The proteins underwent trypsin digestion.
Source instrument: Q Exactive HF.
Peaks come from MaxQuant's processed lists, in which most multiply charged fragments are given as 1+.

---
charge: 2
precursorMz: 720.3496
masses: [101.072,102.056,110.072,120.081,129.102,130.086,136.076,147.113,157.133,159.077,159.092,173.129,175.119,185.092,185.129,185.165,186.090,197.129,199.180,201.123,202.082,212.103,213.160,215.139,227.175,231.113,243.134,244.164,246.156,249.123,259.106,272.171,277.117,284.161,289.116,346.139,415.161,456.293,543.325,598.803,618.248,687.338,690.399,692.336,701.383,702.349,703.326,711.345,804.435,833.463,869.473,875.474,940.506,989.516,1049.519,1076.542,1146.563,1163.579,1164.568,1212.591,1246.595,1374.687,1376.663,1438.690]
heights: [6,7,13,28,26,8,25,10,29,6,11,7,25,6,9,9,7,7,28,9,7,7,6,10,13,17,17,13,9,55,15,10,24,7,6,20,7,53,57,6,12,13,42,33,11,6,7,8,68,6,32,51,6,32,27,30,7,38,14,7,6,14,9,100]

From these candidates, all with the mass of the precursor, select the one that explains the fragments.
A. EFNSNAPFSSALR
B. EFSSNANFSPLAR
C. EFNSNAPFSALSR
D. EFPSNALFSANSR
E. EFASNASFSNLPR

It's B: EFSSNANFSPLAR. Count the b and y ions that match: 4 for A, 11 for B, 4 for C, 3 for D and 4 for E.

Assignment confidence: 0.99
Peak identities: y7 (804.44), y5 (543.33), a2 (249.12), y4 (456.29), y8 (875.47), y6 (690.40), y11 (1163.58), y9 (989.52), y10 (1076.54), int LA-CO (157.13), imm(F) (120.08), y1 (175.12), b2 (277.12), b3-H2O (346.14), b2-H2O (259.11), b6-H2O (618.25), y2 (246.16), int LA (185.13), p-H2O^2+ (711.35), y11-NH3 (1146.56), a1 (102.06), int SN (202.08), int SSN (289.12), int SP (185.09)